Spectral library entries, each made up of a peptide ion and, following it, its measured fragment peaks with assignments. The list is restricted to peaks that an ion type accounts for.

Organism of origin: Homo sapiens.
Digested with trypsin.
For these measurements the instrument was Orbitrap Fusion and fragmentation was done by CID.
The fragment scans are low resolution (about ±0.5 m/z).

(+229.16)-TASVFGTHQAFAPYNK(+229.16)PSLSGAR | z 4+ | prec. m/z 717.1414
580.07 : 41 = b9++ or y9++ / 588.36 : 8 = b4 / 615.57 : 57 = b10++ / 658.64 : 35 = y16+++ / 687.38 : 11 = y7 / 689.16 : 21 = b11++ / 710.15 : 28 = y11++ / 735.46 : 10 = b5 /
745.62 : 47 = y12++ / 792.59 : 15 = b6 / 819.22 : 70 = y13++ / 854.70 : 100 = y14++ or b14++ / 893.55 : 33 = b7 / 894.60 : 15 = b7 13C / 918.76 : 63 = y15++
Certainty: confident

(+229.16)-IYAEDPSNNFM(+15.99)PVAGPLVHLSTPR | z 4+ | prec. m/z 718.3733
448.91 : 11 = y13+++ / 460.14 : 3 = y4 / 506.41 : 2 = b2 / 510.44 : 2 = y9++ / 539.04 : 7 = y10++ / 546.91 : 11 = y15+++ / 574.60 : 9 = y11++ / 617.49 : 17 = b9++ /
623.02 : 9 = y17+++ / 672.71 : 100 = y13++ / 684.34 : 28 = y19+++ / 691.10 : 45 = b10++ / 706.44 : 6 = b4 / 707.35 : 4 = b4 13C / 746.20 : 38 = y14++ / 764.62 : 19 = b11++ /
819.73 : 20 = y15++ / 821.45 : 29 = b5 / 822.38 : 13 = b5 13C / 876.89 : 11 = y16++ / 898.11 : 3 = b14++ / 1005.55 : 5 = b7 / 1119.57 : 4 = b8 / 1120.64 : 3 = b8 13C /
1233.61 : 4 = b9 / 1234.52 : 3 = b9 13C
Certainty: confident